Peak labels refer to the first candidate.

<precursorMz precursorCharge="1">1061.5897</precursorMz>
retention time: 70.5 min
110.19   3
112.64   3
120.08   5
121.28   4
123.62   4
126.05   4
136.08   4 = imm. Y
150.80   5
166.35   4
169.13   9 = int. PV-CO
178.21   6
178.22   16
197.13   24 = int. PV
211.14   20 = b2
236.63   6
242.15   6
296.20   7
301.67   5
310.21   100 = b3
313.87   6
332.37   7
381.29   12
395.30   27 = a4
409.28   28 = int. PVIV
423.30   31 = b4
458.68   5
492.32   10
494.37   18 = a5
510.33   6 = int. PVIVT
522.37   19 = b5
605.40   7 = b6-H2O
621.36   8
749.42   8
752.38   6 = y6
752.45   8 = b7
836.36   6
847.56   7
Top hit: IPVIVTEQY [confident]
PTMs: none
Calculated mass: 1060.5805 Da
Precursor error: +1.8 ppm
Backbone bonds with an ion: 5 of 8
Observed mass: 1060.582 Da

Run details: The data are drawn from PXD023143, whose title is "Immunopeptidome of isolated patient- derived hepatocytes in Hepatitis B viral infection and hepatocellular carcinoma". The sample was taken from Homo sapiens. Experimental condition: extract: HLA-I bound peptides (immunoprecipitation). The experiment did not involve protease digestion of the sample. The mass spectrometer used was Orbitrap Fusion Lumos, with HCD as the fragmentation method.